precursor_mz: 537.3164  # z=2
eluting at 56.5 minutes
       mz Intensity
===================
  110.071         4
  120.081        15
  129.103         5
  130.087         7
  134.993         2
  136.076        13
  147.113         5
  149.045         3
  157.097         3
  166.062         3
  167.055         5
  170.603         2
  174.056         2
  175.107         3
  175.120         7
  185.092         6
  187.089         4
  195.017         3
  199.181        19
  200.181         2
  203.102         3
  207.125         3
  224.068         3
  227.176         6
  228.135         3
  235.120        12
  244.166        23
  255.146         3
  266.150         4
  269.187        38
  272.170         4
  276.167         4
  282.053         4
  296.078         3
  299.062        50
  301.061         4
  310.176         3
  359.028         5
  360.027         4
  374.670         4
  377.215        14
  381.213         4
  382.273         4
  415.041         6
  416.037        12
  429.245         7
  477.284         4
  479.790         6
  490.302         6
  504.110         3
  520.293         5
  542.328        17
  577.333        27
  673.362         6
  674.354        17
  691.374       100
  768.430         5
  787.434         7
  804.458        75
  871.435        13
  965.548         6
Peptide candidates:
1) [Carbamyl]-LIINSITTR: 90%
Modifications: carbamylation on the N-terminus
Theoretical neutral mass: 1072.6241 Da
Intensity explained: 49%
Protein: Carbohydrate sulfotransferase 15 (CHST15, Q7LFX5)
Observed mass: 1072.618 Da
Order not fixed by the main ion series: none
Peak identities: 129.103 -> a1 | 157.097 -> b1 | 175.107 -> int TT-CO | 175.120 -> y1 | 185.092 -> int TT-H2O | 199.181 -> int II-CO | 203.102 -> int TT | 227.176 -> int II | 228.135 -> int IN | 276.167 -> y2 | 377.215 -> y3 | 490.302 -> y4 | 577.333 -> y5 | 673.362 -> y6-H2O | 674.354 -> y6-NH3 | 691.374 -> y6 | 787.434 -> y7-NH3 | 804.458 -> y7

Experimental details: The analysed material came from Homo sapiens. Digestion was done with trypsin. The method of fragmentation was HCD.